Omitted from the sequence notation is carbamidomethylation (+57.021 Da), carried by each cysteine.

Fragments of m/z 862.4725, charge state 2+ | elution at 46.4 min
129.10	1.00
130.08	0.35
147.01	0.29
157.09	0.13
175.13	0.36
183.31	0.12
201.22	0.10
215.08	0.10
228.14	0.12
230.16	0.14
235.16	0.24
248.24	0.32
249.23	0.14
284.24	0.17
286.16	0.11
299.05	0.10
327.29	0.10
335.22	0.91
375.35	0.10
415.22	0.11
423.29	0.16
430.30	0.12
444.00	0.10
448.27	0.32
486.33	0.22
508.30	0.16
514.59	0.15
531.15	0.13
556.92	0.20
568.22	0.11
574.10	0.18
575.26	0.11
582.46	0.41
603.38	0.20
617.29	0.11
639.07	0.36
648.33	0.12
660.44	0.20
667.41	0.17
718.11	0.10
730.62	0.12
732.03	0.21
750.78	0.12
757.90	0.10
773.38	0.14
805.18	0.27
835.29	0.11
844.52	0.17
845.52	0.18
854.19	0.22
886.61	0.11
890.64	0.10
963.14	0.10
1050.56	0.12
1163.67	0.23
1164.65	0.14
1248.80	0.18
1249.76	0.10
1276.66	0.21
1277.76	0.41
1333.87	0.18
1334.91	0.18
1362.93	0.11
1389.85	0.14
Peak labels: 129.10 y1-H2O, 147.01 y1, 230.16 y2-H2O, 235.16 a2, 248.24 y2, 335.22 y3, 430.30 y4-H2O, 448.27 y4, 582.46 b9++, 639.07 b10++, 667.41 y11++, 805.18 y13++, 1050.56 b8, 1163.67 b9, 1164.65 b9 M+1, 1276.66 b10, 1333.87 y11, 1334.91 y11 M+1, 1389.85 b11
Plausible peptides:
* DFKPYRNELIISTK (confidence 99%)
Mods: none; Elemental formula: C79H126N20O23; Calculated mass: 1722.9305 Da; Bonds covered: 8 of 13; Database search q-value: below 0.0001; Taxon: Mycolicibacterium smegmatis; Observed mass: 1722.930 Da; Residues the ladder does not order: F2-K3, P4-E8

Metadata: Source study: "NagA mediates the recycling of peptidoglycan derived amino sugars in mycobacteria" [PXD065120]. Biological source: Mycolicibacterium smegmatis. Conditions of this sample: material: whole cells; medium: Middlebrook 7H9; time: mid-exponential phase (OD600 0.8); genotype: wild type. Cleaved with trypsin. These spectra were measured on Orbitrap Fusion. Low-resolution MS/MS; allow 0.5 m/z on fragment masses.